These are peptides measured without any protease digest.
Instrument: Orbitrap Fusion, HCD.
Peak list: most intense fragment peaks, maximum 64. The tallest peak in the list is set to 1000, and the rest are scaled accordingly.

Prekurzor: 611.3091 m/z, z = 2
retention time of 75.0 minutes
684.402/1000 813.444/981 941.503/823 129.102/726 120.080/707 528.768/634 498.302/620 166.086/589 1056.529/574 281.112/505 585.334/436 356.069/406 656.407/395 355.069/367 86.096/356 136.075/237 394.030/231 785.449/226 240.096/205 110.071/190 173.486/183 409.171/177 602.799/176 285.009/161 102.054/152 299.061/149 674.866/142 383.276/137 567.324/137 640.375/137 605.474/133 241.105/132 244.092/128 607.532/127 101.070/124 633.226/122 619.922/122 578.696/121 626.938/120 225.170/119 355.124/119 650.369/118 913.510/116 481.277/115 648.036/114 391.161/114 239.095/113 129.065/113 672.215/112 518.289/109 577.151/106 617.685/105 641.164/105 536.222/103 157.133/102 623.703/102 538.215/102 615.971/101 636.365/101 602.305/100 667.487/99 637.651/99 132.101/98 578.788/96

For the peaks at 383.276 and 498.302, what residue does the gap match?
Observed difference: 115.026. Matching residue: aspartate (D). Residue mass: 115.027.

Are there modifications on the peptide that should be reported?
No, nothing to report.

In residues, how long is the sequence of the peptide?
Residues: 10.

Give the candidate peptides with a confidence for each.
{"RLLDSVEQDF": "secure, 99%"}

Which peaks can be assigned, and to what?
86.10 (immonium L/I), 101.07 (immonium Q), 102.05 (immonium E), 120.08 (immonium F), 166.09 (y1), 244.09 (int QD), 281.11 (y2), 383.28 (b3), 391.16 (y3-H2O), 409.17 (y3), 481.28 (b4-NH3), 498.30 (b4), 528.77 (b9++), 538.22 (y4), 567.32 (b5-H2O), 585.33 (b5), 602.31 (p-H2O++), 602.80 (p-NH3++), 656.41 (a6), 684.40 (b6), 785.45 (a7), 813.44 (b7), 913.51 (a8), 941.50 (b8), 1056.53 (b9)